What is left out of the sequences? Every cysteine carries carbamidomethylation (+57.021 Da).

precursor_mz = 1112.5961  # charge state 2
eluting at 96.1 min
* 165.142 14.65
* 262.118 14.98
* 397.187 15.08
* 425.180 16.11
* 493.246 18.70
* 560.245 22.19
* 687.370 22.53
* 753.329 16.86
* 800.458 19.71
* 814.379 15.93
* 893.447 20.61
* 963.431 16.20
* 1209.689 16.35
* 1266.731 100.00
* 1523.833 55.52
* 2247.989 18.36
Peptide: YGGFYLGSIGGPAAILAQNNIK, probability 0.90
Formula: C103H158N26O29 | Calculated mass: 2223.1688 Da | Precursor mass error: +4.0 ppm | Share of listed intensity explained: 64% | Bond coverage: 6 of 21 | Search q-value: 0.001 | Precursor neutral mass: 2223.178 Da | Order not shown by the fragments: Y1-F4, Y5-L6, G7-I9, G11-I15, A17-K22
Interpreted peaks:
262.118: internal GGF
397.187: a4
425.180: b4
687.370: y6
800.458: y7
1209.689: y12
1266.731: y13
1523.833: y16

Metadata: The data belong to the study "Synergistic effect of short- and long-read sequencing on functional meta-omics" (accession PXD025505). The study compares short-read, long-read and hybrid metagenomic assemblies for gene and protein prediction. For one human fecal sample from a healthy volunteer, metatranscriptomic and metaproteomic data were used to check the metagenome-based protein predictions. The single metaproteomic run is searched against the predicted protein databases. The proteins had been digested by trypsin. MS instrument: Q Exactive HF.